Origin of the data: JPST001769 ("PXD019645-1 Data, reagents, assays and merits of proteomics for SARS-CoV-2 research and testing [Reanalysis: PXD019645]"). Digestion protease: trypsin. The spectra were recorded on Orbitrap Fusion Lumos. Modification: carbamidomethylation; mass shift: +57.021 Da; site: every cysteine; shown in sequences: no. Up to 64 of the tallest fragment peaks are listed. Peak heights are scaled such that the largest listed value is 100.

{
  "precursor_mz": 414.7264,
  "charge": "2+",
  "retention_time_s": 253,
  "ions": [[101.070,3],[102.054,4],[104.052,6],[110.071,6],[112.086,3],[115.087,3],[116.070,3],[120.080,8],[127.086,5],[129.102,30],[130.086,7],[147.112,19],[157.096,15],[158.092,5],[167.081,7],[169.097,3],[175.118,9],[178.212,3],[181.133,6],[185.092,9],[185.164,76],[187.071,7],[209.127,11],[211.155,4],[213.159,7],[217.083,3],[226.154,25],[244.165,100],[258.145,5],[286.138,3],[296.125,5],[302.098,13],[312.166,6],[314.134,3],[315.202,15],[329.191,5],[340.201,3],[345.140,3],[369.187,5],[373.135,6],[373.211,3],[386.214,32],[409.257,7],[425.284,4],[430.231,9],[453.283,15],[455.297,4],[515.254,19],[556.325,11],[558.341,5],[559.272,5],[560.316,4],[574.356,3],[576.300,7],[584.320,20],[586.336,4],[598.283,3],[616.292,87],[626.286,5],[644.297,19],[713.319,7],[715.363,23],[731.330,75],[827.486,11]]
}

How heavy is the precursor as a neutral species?
827.438 Da [(m/z − 1.00728) × 2].

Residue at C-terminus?
K (lysine).

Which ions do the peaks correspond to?
- immonium E, 102.054
- y1-H2O, 129.102
- y1-NH3, 130.086
- y1, 147.112
- int VG, 157.096
- int AP, 169.097
- a2, 185.164
- int GE, 187.071
- b2, 213.159
- y2-H2O, 226.154
- y2, 244.165
- int VGE, 286.138
- int GED, 302.098
- y3, 315.202
- int GEDA, 373.135
- y4, 430.231
- y5, 559.272
- y6-H2O, 598.283
- y6, 616.292
- y7, 715.363

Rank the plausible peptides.
LVGEDAPK
Conf.: near certain